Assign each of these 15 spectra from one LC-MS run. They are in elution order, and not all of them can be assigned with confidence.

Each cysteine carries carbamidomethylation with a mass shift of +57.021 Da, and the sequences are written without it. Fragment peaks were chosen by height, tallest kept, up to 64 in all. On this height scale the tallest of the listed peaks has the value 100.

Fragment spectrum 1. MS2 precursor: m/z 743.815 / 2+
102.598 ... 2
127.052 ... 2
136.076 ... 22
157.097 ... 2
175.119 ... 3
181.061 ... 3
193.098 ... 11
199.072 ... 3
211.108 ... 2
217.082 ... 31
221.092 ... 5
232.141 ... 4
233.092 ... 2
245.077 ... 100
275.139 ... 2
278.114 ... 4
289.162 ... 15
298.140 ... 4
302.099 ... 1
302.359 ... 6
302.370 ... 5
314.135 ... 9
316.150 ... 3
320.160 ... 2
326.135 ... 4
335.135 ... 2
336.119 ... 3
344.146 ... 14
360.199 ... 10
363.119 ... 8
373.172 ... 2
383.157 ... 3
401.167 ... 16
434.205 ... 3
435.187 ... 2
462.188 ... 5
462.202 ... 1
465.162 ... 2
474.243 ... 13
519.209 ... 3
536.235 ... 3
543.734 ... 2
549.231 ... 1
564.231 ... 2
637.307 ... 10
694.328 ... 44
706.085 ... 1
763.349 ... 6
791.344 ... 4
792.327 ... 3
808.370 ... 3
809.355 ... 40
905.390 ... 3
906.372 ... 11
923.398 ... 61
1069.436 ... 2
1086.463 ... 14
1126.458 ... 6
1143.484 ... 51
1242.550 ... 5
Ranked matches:
1) DEVGYNN(deam)GYNAGGR [99%]
Elemental formula: C61H87N19O25; Intensity explained: 87%; Backbone bonds with an ion: 12 of 13
Explained peaks: Imm-Y (136.076), int(VG) (157.097), y1 (175.119), int(GY-CO) (193.098), a2 (217.082), int(GY) (221.092), y2 (232.141), b2 (245.077), int(YN) (278.114), y3 (289.162), a3 (316.150), int(VGY) (320.160), b3-H2O (326.135), int(GYN) (335.135), int(N(deam)GY) (336.119), b3 (344.146), y4 (360.199), a4 (373.172), b4-H2O (383.157), b4 (401.167), int(VGYN) (434.205), y9++ (462.202), y5 (474.243), a5 (536.235), y10++ (543.734), b5 (564.231), y6 (637.307), y7 (694.328), y8-NH3 (792.327), y8 (809.355), y9-NH3 (906.372), y9 (923.398), y10-NH3 (1069.436), y10 (1086.463), y11-NH3 (1126.458), y11 (1143.484), y12 (1242.550)

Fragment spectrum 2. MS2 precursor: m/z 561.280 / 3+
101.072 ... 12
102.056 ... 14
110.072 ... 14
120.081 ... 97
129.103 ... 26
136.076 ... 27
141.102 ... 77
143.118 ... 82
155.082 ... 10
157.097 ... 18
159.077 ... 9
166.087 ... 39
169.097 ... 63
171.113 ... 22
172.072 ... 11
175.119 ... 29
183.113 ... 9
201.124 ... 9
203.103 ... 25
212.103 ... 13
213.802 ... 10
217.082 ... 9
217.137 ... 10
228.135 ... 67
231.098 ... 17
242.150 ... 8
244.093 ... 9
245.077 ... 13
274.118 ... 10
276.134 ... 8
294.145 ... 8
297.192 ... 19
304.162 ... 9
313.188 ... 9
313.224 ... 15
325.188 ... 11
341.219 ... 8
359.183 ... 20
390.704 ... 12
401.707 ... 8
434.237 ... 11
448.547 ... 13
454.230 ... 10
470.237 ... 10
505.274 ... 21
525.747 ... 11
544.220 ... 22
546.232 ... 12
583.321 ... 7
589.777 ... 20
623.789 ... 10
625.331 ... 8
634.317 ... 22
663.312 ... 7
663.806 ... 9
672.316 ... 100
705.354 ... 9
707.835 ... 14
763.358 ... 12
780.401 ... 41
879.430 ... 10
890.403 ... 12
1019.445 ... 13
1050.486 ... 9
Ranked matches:
1) MIKDIYDPAEATASR with an M+1 precursor [90%]
Elemental formula: C72H117N19O25S; Intensity explained: 12%; Backbone bonds with an ion: 6 of 14
Explained peaks: Imm-E (102.056), Imm-Y (136.076), y1 (175.119), a2 (217.137), y8++ (401.707), y4 (434.237), y5 (505.274), y6 (634.317), y7 (705.354), b7 (879.430)

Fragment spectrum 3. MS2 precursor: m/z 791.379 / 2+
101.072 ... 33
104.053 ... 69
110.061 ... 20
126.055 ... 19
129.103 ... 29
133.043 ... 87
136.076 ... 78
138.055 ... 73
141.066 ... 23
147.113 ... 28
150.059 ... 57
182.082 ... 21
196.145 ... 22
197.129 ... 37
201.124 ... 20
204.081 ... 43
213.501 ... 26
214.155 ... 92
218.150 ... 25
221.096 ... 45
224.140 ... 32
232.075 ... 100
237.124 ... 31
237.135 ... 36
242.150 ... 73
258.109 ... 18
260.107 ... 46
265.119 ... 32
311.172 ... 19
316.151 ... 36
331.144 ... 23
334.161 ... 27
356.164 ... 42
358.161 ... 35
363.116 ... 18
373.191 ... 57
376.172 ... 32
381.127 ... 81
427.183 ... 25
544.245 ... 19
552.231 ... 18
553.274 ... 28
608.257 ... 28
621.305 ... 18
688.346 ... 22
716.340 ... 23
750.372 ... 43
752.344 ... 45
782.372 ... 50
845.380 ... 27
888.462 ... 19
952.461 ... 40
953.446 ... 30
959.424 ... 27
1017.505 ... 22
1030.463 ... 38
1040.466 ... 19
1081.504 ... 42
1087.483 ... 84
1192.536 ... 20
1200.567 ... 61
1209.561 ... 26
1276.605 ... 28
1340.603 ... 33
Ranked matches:
1) QLMQQ(deam)SIMQQM(ox)AK [90%]
Elemental formula: C64H112N18O22S3; Intensity explained: 36%; Backbone bonds with an ion: 8 of 12
Explained peaks: a1 (101.072), Imm-M (104.053), y1-H2O (129.103), y1 (147.113), y2-NH3 (201.124), a2 (214.155), y2 (218.150), b2-H2O (224.140), b2 (242.150), b3-NH3 (356.164), b3 (373.191), y5 (621.305), y6-CH4SO (688.346), y6 (752.344), precursor-H2O++ (782.372), y8-CH4SO (888.462), y8 (952.461), y9-CH4SO (1017.505), y9 (1081.504), y10-NH3 (1192.536), y10 (1209.561), y11-CH4SO (1276.605), y11 (1340.603)

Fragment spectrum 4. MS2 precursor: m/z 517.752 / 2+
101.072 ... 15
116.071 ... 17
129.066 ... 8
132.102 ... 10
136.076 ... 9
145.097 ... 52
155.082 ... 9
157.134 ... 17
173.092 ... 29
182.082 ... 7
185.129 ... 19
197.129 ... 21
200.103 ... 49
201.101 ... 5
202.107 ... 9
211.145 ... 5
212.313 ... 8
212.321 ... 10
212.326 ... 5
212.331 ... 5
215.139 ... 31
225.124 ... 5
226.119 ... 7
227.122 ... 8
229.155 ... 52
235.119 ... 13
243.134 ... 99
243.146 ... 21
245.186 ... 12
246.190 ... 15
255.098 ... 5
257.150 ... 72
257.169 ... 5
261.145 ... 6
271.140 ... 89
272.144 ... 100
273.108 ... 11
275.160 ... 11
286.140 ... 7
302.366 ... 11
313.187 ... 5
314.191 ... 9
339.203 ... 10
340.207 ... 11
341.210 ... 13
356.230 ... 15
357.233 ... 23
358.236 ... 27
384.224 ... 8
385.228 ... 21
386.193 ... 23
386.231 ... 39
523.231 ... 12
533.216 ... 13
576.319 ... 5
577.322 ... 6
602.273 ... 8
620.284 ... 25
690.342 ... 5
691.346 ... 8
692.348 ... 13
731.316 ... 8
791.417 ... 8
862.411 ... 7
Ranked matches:
1) TAIEPHGFY [75%]
Explained peaks: Imm-Y (136.076), a2 (145.097), b2-H2O (155.082), b2 (173.092), y1 (182.082), y4 (523.231), y5 (620.284), y6-H2O (731.316), y7 (862.411)

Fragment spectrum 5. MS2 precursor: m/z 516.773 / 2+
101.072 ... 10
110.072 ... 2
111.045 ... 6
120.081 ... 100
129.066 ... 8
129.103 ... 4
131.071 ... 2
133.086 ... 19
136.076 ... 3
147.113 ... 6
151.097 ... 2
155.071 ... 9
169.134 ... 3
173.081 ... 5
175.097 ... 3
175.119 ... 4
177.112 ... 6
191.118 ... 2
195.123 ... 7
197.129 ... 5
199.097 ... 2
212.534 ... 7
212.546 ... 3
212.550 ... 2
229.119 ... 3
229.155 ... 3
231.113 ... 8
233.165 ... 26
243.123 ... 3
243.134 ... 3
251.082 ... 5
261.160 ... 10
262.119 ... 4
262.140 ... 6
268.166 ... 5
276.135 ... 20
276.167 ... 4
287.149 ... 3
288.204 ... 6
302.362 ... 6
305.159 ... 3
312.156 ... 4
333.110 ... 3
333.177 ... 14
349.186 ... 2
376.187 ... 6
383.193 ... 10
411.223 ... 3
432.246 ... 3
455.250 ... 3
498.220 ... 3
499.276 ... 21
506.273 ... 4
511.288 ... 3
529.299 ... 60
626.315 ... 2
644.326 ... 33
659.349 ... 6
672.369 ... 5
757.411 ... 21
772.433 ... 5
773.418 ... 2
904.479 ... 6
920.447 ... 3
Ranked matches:
1) GAFLDPVADK [99%]
Elemental formula: C47H73N11O15; Intensity explained: 66%; Backbone bonds with an ion: 8 of 9
Explained peaks: a2 (101.072), Imm-F (120.081), b2 (129.066), y1-H2O (129.103), y1 (147.113), int(PV-CO) (169.134), int(PV) (197.129), int(LD) (229.119), int(FL-CO) (233.165), int(FL) (261.160), y2 (262.140), int(PVA) (268.166), b3 (276.135), int(DPV) (312.156), y3 (333.177), int(FLD) (376.187), int(DPVA) (383.193), y4 (432.246), y5-H2O (511.288), y5 (529.299), y6-H2O (626.315), y6 (644.326), y7 (757.411), y8 (904.479)

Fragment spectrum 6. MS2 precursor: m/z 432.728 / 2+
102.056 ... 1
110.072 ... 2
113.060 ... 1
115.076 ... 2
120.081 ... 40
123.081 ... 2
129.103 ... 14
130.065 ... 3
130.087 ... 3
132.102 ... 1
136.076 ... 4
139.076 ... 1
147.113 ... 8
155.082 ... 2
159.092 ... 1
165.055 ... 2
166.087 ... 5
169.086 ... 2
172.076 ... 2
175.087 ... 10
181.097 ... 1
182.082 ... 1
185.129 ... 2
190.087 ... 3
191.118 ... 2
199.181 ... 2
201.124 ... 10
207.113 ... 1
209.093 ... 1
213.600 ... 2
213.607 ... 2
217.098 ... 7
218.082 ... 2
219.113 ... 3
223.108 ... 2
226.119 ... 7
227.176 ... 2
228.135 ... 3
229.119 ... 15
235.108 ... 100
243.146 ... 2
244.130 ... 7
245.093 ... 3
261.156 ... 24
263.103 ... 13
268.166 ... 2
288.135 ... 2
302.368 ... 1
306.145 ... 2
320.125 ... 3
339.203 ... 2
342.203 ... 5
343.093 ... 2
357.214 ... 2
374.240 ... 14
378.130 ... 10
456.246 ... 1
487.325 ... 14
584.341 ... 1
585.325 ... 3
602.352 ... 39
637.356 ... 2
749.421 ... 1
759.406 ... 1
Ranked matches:
1) DFDLLNK [99%]
Elemental formula: C39H61N9O13; Intensity explained: 78%; Backbone bonds with an ion: 6 of 6
Explained peaks: Imm-F (120.081), y1-H2O (129.103), y1-NH3 (130.087), y1 (147.113), int(LL-CO) (199.181), int(DL-CO) (201.124), int(LL) (227.176), int(LN) (228.135), int(DL) (229.119), a2 (235.108), y2-H2O (243.146), y2-NH3 (244.130), b2-H2O (245.093), y2 (261.156), b2 (263.103), int(DLL) (342.203), y3-NH3 (357.214), y3 (374.240), b3 (378.130), int(DLLN) (456.246), y4 (487.325), y5-H2O (584.341), y5-NH3 (585.325), y5 (602.352), y6 (749.421)

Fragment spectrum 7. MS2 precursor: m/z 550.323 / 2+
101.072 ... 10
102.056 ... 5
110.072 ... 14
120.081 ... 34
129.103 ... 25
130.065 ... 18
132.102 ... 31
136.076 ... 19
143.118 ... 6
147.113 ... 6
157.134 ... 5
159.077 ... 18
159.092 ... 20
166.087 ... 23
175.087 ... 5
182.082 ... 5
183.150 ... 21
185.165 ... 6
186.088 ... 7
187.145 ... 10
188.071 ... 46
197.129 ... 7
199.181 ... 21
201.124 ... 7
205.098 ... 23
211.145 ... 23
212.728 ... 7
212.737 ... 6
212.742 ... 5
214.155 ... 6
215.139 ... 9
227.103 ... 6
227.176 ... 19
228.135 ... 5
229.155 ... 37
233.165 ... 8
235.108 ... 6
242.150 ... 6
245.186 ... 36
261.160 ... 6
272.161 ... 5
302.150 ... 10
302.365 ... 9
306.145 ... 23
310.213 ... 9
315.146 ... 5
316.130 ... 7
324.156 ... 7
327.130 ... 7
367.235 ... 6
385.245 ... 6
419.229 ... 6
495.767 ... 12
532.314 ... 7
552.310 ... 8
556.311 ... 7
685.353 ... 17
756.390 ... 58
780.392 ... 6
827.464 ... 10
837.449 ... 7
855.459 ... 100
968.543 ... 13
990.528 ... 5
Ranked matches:
1) KGQELEAVIL [99%]
Elemental formula: C49H86N12O16; Intensity explained: 34%; Backbone bonds with an ion: 5 of 9
Explained peaks: Imm-Q (101.072), Imm-E (102.056), y1 (132.102), y2-H2O (227.176), y2 (245.186), b8-H2O++ (419.229), b5 (556.311), b6 (685.353), b7 (756.390), a8 (827.464), b8-H2O (837.449), b8 (855.459), b9 (968.543)

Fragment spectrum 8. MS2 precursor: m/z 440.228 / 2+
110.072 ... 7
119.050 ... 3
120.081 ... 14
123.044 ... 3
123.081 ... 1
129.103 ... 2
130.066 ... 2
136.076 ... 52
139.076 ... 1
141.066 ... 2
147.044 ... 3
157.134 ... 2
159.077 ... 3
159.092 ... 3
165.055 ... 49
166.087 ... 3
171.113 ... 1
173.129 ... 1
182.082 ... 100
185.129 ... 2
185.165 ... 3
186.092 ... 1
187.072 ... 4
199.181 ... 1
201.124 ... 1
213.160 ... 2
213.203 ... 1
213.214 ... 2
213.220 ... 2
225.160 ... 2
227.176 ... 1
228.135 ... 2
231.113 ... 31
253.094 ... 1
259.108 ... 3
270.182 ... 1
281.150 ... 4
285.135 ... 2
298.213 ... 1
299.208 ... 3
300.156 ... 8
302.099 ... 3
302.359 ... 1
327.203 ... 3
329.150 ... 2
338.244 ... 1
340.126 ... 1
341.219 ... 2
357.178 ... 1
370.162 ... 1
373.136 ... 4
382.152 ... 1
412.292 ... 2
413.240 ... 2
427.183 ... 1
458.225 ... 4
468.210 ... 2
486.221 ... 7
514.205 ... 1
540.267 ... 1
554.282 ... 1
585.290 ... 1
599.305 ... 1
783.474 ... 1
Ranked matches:
1) GEDALIVY [99%]
Elemental formula: C40H62N8O14; Intensity explained: 55%; Backbone bonds with an ion: 6 of 7
Explained peaks: Imm-Y (136.076), int(AL-CO) (157.134), a2 (159.077), y1 (182.082), int(AL) (185.129), int(IV-CO) (185.165), b2 (187.072), int(LI-CO) (199.181), int(IV) (213.160), int(LI) (227.176), y2 (281.150), int(ALI) (298.213), int(DAL) (300.156), b3 (302.099), b4 (373.136), int(DALI) (413.240), a5 (458.225), b5-H2O (468.210), b5 (486.221), b6 (599.305)

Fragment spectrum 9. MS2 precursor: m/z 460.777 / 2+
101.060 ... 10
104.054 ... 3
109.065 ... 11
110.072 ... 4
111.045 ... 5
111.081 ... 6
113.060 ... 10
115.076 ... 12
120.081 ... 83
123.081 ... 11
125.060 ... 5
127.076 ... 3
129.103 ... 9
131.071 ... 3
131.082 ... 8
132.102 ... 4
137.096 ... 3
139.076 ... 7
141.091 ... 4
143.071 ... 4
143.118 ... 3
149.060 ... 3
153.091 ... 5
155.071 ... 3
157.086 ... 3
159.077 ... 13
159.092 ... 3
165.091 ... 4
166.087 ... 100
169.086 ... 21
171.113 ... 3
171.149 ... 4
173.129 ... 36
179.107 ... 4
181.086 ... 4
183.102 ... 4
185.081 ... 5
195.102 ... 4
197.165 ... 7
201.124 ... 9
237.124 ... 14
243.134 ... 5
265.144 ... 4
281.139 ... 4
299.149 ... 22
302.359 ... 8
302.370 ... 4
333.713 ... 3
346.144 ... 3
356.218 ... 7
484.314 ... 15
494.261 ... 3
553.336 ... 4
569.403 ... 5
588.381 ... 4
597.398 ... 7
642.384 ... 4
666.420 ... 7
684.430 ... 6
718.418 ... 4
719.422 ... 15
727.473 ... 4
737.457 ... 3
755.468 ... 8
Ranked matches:
1) KIELISAF [95%]
Elemental formula: C44H73N9O12; Intensity explained: 55%; Backbone bonds with an ion: 4 of 7
Explained peaks: Imm-F (120.081), int(SA-CO) (131.082), int(SA) (159.077), y1 (166.087), int(IS-CO) (173.129), int(IS) (201.124), y2 (237.124), int(IE) (243.134), b6-H2O++ (333.713), int(IEL) (356.218), b4 (484.314), a5 (569.403), b5 (597.398), b6-H2O (666.420), b6 (684.430), a7 (727.473), b7-H2O (737.457), b7 (755.468)

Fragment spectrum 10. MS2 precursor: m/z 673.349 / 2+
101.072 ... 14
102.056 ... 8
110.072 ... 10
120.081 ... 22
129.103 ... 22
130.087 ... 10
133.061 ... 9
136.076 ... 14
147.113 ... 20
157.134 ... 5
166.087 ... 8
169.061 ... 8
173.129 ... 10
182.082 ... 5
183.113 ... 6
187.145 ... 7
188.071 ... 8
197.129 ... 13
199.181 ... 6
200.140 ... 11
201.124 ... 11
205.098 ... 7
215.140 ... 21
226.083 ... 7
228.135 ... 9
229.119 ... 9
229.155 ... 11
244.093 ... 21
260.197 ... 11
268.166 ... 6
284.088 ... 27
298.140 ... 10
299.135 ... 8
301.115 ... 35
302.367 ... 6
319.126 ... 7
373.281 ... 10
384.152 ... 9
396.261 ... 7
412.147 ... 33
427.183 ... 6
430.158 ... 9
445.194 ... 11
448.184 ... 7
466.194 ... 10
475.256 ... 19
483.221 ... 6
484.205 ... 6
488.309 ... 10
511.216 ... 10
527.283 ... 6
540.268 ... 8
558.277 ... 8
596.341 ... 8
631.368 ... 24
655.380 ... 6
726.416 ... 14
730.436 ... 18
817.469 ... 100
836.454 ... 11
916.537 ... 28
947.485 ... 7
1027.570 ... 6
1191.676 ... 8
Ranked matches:
1) EGDQVSVE(me)DLLK [90%]
Elemental formula: C57H96N14O23; Intensity explained: 57%; Backbone bonds with an ion: 8 of 11
Explained peaks: Imm-Q (101.072), a1 (102.056), y1-H2O (129.103), y1-NH3 (130.087), y1 (147.113), b2-H2O (169.061), int(QV-CO) (200.140), int(DL-CO) (201.124), int(QV) (228.135), int(DL) (229.119), int(DQ) (244.093), y2 (260.197), b3-H2O (284.088), int(GDQ) (301.115), y3 (373.281), b4-H2O (412.147), b4 (430.158), int(SVE(me)D) (445.194), y4 (488.309), b5-H2O (511.216), y5 (631.368), y6 (730.436), y7 (817.469), y8 (916.537), y9-NH3 (1027.570)

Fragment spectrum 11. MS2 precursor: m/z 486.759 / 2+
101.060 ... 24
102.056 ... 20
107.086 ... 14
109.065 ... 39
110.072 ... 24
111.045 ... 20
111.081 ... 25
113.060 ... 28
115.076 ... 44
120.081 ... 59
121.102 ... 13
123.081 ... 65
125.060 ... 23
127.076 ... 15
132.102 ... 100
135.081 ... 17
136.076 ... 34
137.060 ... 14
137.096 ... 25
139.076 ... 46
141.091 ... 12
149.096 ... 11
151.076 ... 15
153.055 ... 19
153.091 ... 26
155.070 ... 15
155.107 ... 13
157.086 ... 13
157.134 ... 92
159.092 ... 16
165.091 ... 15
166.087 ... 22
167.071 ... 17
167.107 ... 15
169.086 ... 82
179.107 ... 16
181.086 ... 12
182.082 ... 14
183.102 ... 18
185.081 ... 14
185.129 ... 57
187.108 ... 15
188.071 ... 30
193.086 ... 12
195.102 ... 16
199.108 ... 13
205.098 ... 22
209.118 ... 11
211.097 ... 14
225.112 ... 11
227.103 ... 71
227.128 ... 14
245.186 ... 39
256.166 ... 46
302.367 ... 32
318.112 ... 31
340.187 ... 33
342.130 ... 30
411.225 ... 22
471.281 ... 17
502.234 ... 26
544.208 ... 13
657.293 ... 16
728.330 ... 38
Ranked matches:
1) AIAMDPELL [98%]
Elemental formula: C43H73N9O14S; Intensity explained: 31%; Backbone bonds with an ion: 5 of 8
Explained peaks: Imm-E (102.056), y1 (132.102), a2 (157.134), b2 (185.129), y2 (245.186), b3 (256.166), int(AMD) (318.112), int(PEL) (340.187), int(DPE) (342.130), y4 (471.281), b5 (502.234), b7 (728.330)

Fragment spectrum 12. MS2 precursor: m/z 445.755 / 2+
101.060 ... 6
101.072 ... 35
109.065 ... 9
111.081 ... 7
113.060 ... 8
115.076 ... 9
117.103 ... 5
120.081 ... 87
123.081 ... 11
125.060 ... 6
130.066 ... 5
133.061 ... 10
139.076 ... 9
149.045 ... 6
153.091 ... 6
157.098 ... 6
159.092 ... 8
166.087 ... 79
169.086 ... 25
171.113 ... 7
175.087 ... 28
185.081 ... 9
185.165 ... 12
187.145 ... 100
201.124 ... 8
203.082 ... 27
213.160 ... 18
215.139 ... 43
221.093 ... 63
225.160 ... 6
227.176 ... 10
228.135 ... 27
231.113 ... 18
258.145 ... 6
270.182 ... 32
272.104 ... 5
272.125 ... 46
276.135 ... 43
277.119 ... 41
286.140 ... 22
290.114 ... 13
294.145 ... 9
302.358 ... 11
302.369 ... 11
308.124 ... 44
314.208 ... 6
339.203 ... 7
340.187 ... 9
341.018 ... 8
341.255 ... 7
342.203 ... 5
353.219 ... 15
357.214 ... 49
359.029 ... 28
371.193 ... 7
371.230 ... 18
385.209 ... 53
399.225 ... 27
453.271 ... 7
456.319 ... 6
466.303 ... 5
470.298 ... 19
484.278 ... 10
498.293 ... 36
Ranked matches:
1) VGDIIVQF [99%]
Elemental formula: C42H67N9O12; Intensity explained: 42%; Backbone bonds with an ion: 6 of 7
Explained peaks: Imm-Q (101.072), Imm-F (120.081), b2 (157.098), y1 (166.087), b3 (272.125), y2-H2O (276.135), y2-NH3 (277.119), int(GDI) (286.140), y2 (294.145), int(DII) (342.203), a4 (357.214), b4 (385.209), int(GDII) (399.225), a5 (470.298), b5 (498.293)

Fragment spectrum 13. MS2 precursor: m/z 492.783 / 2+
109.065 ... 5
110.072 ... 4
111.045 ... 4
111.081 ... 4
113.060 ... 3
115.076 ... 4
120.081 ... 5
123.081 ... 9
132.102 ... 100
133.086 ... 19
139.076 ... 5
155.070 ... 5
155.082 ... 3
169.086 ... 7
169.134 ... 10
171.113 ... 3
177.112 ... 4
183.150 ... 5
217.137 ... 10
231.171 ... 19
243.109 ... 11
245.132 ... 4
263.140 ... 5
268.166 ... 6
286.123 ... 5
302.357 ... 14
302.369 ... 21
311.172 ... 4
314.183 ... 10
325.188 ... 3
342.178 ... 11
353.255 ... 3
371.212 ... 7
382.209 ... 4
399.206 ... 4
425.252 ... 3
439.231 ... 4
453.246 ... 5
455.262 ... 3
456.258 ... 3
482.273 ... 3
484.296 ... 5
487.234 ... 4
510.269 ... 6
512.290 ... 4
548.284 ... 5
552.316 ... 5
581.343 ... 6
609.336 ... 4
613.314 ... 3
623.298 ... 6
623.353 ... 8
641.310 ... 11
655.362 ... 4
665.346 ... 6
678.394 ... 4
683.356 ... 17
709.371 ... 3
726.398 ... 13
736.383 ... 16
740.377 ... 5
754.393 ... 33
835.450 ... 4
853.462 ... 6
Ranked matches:
1) LMGPLGGGAVL [99%]
Elemental formula: C44H77N11O12S; Intensity explained: 54%; Backbone bonds with an ion: 6 of 10
Explained peaks: y1 (132.102), int(GP) (155.082), int(LG) (171.113), a2 (217.137), y2 (231.171), int(GGGA) (243.109), b2 (245.132), int(GPL) (268.166), int(MGP) (286.123), int(GPLG) (325.188), a4 (371.212), int(PLGGG) (382.209), b4 (399.206), int(PLGGGA) (453.246), a5 (484.296), b5 (512.290), a8 (655.362), b8-H2O (665.346), b8 (683.356), a9 (726.398), b9-H2O (736.383), b9 (754.393), b10-H2O (835.450), b10 (853.462)

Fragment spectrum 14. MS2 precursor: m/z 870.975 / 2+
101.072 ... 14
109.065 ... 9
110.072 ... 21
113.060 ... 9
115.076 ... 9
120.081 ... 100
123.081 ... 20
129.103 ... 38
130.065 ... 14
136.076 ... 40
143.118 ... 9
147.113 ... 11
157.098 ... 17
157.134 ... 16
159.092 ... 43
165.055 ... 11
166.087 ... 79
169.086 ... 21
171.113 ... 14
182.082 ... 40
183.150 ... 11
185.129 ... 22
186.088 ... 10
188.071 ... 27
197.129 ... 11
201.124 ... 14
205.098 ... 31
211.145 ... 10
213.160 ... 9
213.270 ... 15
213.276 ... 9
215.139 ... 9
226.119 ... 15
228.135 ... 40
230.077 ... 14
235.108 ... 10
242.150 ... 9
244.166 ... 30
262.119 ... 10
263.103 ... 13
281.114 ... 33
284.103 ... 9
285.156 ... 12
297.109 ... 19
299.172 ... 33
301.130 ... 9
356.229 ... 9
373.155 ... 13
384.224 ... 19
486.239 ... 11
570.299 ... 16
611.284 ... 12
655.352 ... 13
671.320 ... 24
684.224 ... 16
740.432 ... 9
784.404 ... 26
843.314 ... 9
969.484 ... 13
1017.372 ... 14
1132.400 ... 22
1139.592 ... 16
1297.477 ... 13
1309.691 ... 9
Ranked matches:
1) AINPQM(ox)IGQLGLGVAGVS [75%]
Explained peaks: Imm-Q (101.072), a2 (157.134), b2 (185.129), b3 (299.172), b6 (671.320), b7 (784.404), b9 (969.484), b11 (1139.592), b13 (1309.691)

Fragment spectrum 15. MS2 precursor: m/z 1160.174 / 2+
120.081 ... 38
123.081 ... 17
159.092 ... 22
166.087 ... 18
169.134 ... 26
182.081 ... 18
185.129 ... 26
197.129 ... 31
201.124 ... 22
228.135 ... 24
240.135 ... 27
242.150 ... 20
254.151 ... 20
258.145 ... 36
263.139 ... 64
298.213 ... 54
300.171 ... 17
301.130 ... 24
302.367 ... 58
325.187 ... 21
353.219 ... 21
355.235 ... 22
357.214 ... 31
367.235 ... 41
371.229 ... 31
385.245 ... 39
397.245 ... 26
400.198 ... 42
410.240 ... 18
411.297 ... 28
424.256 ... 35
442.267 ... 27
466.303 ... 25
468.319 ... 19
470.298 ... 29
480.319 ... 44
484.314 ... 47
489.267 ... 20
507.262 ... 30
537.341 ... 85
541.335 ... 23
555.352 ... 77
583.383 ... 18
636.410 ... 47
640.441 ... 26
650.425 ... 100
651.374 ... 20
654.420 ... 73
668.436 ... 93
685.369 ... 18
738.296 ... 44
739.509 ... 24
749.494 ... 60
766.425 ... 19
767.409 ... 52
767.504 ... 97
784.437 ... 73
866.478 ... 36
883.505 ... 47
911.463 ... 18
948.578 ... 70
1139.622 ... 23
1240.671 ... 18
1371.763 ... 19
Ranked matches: none found

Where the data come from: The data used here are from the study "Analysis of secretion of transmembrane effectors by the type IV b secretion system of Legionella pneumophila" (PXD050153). The biological material was derived from Legionella pneumophila. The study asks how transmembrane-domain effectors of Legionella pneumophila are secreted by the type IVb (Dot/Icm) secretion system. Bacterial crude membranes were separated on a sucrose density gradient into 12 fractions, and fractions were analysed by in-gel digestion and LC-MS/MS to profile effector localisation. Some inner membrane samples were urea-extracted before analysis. The protease here was trypsin. Instrument: Q Exactive, HCD.